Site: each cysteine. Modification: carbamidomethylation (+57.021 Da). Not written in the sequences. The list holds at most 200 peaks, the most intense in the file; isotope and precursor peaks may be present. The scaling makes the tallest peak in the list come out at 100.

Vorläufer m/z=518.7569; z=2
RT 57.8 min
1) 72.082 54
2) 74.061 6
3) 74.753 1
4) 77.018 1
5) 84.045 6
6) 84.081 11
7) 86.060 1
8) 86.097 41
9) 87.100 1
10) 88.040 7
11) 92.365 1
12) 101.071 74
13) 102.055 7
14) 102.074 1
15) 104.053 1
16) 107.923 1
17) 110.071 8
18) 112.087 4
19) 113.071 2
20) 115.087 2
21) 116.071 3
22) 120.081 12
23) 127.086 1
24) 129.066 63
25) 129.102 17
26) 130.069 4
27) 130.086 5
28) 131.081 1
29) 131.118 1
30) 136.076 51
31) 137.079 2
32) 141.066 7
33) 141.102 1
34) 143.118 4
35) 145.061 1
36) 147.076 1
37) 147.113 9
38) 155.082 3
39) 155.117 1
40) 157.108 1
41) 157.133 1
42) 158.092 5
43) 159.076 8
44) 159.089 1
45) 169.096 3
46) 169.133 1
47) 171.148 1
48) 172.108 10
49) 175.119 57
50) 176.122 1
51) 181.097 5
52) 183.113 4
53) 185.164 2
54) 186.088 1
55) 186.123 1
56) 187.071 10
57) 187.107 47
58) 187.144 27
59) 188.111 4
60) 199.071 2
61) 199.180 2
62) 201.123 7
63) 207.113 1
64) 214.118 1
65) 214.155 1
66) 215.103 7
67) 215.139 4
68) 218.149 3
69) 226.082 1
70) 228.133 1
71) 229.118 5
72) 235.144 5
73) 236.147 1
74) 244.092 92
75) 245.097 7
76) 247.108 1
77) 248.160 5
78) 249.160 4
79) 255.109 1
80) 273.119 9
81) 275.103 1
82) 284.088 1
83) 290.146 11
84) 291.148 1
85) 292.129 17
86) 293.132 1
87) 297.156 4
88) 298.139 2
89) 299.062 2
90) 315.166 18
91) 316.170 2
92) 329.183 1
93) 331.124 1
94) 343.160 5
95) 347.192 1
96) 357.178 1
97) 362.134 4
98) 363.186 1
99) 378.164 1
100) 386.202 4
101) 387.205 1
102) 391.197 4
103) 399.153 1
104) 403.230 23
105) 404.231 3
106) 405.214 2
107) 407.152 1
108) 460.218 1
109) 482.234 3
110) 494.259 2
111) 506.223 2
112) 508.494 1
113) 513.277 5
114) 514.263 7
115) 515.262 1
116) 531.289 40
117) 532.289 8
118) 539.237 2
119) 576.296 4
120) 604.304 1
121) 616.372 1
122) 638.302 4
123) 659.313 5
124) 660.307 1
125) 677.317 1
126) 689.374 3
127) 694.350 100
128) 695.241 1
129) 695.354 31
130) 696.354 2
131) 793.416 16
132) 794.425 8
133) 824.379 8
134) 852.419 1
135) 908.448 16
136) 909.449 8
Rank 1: GADVYQIDR
ID confidence: 99%
Alternative assignments: n/a
Mods: none
Theoretical neutral mass: 1035.4985 Da
Share of listed intensity explained: 78%
Bond coverage: 7 of 8
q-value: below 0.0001
Measured neutral mass: 1035.499 Da
Fragment matches:
72.082 → imm(V)
84.045 → imm(Q-17)
86.097 → imm(L/I)
87.100 → imm(L/I) iso1
88.040 → imm(D)
101.071 → a2
102.074 → a2 iso1
112.087 → imm(R-17)
129.066 → b2
130.069 → b2 iso1
136.076 → imm(Y)
137.079 → imm(Y) iso1
157.108 → y1-18
158.092 → y1-17
159.076 → internal AD-28
175.119 → y1
176.122 → y1 iso1
187.071 → internal AD
187.107 → internal DV-28
188.111 → internal DV-28 iso1
201.123 → internal ID-28
215.103 → internal DV
226.082 → b3-18
229.118 → internal ID
244.092 → b3
245.097 → b3 iso1
273.119 → y2-17
290.146 → y2
291.148 → y2 iso1
292.129 → internal YQ
293.132 → internal YQ iso1
315.166 → a4
316.170 → a4 iso1
343.160 → b4
357.178 → internal QID
378.164 → internal DVY
386.202 → y3-17
387.205 → y3-17 iso1
391.197 → internal VYQ
403.230 → y3
404.231 → y3 iso1
405.214 → internal YQI
506.223 → b5
513.277 → y4-18
514.263 → y4-17
515.262 → y4-17 iso1
531.289 → y4
532.289 → y4 iso1
694.350 → y5
695.354 → y5 iso1
696.354 → y5 iso2
793.416 → y6
794.425 → y6 iso1
908.448 → y7
909.449 → y7 iso1

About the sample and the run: organism=Glycine max. Sample details: material: leaf; setting: growth chamber, vermiculite; time: 28 days after planting. Proteolysis was carried out with trypsin. Instrument = Q Exactive HF.